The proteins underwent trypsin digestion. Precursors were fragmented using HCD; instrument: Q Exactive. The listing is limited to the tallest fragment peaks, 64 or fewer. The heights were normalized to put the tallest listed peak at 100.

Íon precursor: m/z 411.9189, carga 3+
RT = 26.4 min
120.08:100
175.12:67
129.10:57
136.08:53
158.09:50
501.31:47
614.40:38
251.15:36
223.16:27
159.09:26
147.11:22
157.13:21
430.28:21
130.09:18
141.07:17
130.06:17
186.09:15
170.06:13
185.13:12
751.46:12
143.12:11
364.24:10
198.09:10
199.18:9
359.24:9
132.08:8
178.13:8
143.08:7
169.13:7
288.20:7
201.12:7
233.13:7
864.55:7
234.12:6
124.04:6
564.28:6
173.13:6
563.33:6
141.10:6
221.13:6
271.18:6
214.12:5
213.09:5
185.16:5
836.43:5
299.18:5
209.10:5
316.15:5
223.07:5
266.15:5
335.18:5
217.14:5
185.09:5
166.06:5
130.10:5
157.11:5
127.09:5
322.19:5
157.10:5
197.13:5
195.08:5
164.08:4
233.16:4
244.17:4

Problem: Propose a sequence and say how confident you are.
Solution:
* NAALLHIAAAIR (confidence 99%)

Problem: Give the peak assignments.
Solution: 175.12 is y1; 288.20 is y2; 359.24 is y3; 430.28 is y4; 501.31 is y5; 614.40 is y6; 751.46 is y7; 864.55 is y8; 186.09 is b2; 157.11 is y1-H2O; 271.18 is y2-NH3; 158.09 is a2; 214.12 is AAA internal; 322.19 is HIA internal; 364.24 is LLH internal

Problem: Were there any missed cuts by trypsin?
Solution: Count: 0.

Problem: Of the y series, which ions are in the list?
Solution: y1, y2, y3, y4, y5, y6, y7 and y8.